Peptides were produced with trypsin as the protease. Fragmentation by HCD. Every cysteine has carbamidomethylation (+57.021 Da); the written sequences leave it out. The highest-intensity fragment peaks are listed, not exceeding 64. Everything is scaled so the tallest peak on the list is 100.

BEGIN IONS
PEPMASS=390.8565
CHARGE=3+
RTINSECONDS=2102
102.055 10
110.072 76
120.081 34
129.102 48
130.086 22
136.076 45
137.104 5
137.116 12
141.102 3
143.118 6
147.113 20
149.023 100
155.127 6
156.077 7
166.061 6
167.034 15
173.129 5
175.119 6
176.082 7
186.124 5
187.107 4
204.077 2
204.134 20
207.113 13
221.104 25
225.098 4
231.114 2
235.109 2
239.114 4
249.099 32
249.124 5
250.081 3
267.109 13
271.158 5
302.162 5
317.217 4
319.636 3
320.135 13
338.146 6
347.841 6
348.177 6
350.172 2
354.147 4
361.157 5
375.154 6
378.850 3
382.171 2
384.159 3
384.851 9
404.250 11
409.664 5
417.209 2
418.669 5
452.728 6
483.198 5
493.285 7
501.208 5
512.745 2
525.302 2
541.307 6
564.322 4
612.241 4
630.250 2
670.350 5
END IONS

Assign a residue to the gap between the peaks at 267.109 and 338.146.
A gap of 71.037 fits alanine (A), residue mass 71.037.

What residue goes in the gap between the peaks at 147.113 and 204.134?
The residue mass of glycine (G) is 57.021, which matches the gap of 57.021.

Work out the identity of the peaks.
147.113 = y1 | 204.134 = y2 | 317.217 = y3 | 404.250 = y4 | 541.307 = y5 | 271.158 = y5²⁺ | 670.350 = y6 | 417.209 = y7²⁺ | 452.728 = y8²⁺ | 347.841 = y9³⁺ | 267.109 = b2 | 338.146 = b3 | 501.208 = b4 | 630.250 = b5 | 384.159 = b6²⁺ | 129.102 = y1-H2O | 130.086 = y1-NH3 | 186.124 = y2-H2O | 187.107 = y2-NH3 | 512.745 = y9-NH3²⁺ | 249.099 = b2-H2O | 250.081 = b2-NH3 | 320.135 = b3-H2O | 483.198 = b4-H2O | 612.241 = b5-H2O | 375.154 = b6-H2O²⁺ | 418.669 = b7-H2O²⁺ | 102.055 = a1 | 239.114 = a2 | 384.851 = prec-H2O³⁺ | 207.113 = int(AY-CO) | 225.098 = int(HS) | 235.109 = int(AY) | 110.072 = imm H | 136.076 = imm Y | 348.177 = y9³⁺ 13C

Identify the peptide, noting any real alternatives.
Q(deam)HAYEHSLGK
Conf.: firm